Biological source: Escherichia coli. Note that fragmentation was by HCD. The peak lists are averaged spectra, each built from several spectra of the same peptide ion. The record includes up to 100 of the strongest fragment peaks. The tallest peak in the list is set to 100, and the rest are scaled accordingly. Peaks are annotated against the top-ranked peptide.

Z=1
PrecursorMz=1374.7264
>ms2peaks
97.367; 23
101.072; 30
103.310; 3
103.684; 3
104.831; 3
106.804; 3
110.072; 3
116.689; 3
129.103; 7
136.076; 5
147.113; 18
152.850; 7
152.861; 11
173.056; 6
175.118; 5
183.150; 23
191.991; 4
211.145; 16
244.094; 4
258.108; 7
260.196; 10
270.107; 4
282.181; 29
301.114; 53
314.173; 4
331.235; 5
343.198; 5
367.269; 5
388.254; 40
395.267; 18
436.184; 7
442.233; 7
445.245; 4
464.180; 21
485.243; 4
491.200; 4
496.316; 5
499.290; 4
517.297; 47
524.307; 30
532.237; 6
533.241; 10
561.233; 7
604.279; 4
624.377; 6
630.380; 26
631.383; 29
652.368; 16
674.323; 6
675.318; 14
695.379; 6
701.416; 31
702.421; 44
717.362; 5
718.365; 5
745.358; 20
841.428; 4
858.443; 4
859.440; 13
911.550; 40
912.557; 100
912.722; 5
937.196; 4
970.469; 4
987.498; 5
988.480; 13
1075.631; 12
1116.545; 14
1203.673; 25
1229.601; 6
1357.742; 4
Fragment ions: 147.113 y1+, 260.196 y2+, 331.235 y3+, 388.254 y4+, 517.297 y5+, 630.380 y6+, 701.416 y7+, 911.550 y9+, 173.056 b2+, 301.114 b3+, 464.180 b4+, 561.233 b5+, 674.323 b6+, 745.358 b7+, 858.443 b8+, 987.498 b9+, 129.103 y1-H2O+, 841.428 b8-NH3+, 970.469 b9-NH3+, 436.184 a4+, 533.241 a5+, 717.362 a7+, 258.108 internal EGA, 282.181 internal PIA, 314.173 internal ALE, 395.267 internal PIAL, 445.245 internal YPIA, 524.307 internal PIALE, 101.072 Imm-Q, 136.076 Imm-Y
Candidate peptides:
- GDQYPIALEGALK: near certain, 99%
Mods: none | Molecular formula: C62H99N15O20 | Calculated mass: 1373.7191 Da | Share of listed intensity explained: 52% | Cleavages seen: 11 of 12 | Species: Escherichia coli | Residues the ladder does not order: G1-D2